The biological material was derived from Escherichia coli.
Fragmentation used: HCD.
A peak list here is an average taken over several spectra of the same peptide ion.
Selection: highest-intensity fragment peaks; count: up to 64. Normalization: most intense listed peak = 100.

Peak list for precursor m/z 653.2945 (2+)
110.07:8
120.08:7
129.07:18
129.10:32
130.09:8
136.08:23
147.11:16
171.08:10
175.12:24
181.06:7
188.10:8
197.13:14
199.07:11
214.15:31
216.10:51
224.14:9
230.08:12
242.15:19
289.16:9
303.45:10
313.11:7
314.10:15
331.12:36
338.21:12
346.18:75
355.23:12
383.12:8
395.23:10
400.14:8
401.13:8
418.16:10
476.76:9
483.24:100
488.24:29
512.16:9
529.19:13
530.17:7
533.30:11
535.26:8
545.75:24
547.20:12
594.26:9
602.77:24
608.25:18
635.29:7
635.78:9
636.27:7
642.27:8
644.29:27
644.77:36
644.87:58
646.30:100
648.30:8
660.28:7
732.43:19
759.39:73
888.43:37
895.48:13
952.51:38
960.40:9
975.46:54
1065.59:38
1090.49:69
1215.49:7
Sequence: TNDSELYHGNR
ID confidence: 99%
Modified residues: none | Bond coverage: 10 of 10
Interpreted peaks: immonium H at 110.07, immonium Y at 136.08, y1 at 175.12, a2 at 188.10, b2-NH3 at 199.07, b2 at 216.10, int ND at 230.08, y2 at 289.16, b3-H2O at 313.11, b3-NH3 at 314.10, b3 at 331.12, y3 at 346.18, b4-H2O at 400.14, b4-NH3 at 401.13, b4 at 418.16, y4 at 483.24, y8^2 at 488.24, b5-H2O at 529.19, b5-NH3 at 530.17, y9^2 at 545.75, b5 at 547.20, y10-NH3^2 at 594.26, y10^2 at 602.77, b6-H2O at 642.27, parent-H2O^2 at 644.29, y5 at 646.30, b6 at 660.28, y6 at 759.39, y7 at 888.43, b8 at 960.40, y8 at 975.46, y9 at 1090.49